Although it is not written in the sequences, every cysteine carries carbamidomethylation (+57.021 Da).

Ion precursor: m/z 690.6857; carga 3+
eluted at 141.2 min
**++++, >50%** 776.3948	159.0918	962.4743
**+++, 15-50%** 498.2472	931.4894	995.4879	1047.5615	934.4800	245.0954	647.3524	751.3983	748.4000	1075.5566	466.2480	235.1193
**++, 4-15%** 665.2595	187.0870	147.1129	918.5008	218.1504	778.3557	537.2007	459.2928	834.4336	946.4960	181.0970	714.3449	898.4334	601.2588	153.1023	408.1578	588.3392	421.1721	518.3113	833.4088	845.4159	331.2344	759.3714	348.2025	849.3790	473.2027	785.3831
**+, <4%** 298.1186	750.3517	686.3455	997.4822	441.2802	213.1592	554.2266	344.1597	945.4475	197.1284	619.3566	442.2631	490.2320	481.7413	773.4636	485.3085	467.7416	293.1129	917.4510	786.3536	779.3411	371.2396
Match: RLTFEEWLPM[Oxidation]YEQLAK - near certain, 99%
Chemical formula: C96H144N22O27S
Calculated mass: 2069.0292 Da
Species: Caenorhabditis elegans
Neutral mass: 2069.035 Da
Matched peaks:
776.3948: b6
159.0918: immonium W
962.4743: b7
498.2472: y8++
931.4894: y8-CH4SO
995.4879: y8
1047.5615: a8
934.4800: a7
245.0954: internal PM[Oxidation]
647.3524: b5
751.3983: y6
748.4000: a6
1075.5566: b8
466.2480: y8-CH4SO++
665.2595: internal PM[Oxidation]YEQ
147.1129: y1
218.1504: y2
537.2007: internal PM[Oxidation]YE
459.2928: y4
834.4336: y7-CH4SO
898.4334: y7
408.1578: internal PM[Oxidation]Y
588.3392: y5
421.1721: internal YEQ
518.3113: b4
331.2344: y3
759.3714: b6-NH3
441.2802: y4-H2O
945.4475: b7-NH3
619.3566: a5
442.2631: y4-NH3
481.7413: b7++
293.1129: internal YE
371.2396: b3

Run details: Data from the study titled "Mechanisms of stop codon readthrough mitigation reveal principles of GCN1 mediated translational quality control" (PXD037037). Organisms in this study: Caenorhabditis elegans and Homo sapiens. The proteins had been digested by trypsin. Recorded with HCD fragmentation (instrument: Q Exactive HF).